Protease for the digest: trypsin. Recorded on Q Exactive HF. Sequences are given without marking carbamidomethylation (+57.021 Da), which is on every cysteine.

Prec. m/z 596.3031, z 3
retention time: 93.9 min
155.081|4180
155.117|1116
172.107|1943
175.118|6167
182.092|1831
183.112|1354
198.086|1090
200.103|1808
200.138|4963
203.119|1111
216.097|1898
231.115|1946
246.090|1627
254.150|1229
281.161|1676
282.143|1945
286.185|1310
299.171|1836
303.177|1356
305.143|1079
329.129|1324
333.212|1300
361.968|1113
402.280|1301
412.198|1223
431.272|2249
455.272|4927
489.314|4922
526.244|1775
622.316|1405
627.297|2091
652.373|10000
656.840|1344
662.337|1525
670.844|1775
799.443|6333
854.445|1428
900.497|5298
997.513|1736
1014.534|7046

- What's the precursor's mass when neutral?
  First m/z − 1.00728, then × 3: 1785.887 Da.

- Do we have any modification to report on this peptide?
  No modifications to list.

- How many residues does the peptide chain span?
  15 residues in total.

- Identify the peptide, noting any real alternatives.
  QAVMNTQNTFYSVKR (99%)

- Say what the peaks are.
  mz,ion
172.107,a2
175.118,y1
182.092,b2-H2O
198.086,internal-NT-H2O
200.103,b2
203.119,internal-VM-CO
216.097,internal-NT
231.115,internal-VM
246.090,internal-MN
281.161,b3-H2O
282.143,b3-NH3
286.185,y2-NH3
299.171,b3
402.280,y3
412.198,b4-H2O
489.314,y4
526.244,b5-H2O
622.316,y10²⁺
627.297,b6-H2O
652.373,y5
670.844,y11-NH3²⁺
799.443,y6
900.497,y7
997.513,y8-NH3
1014.534,y8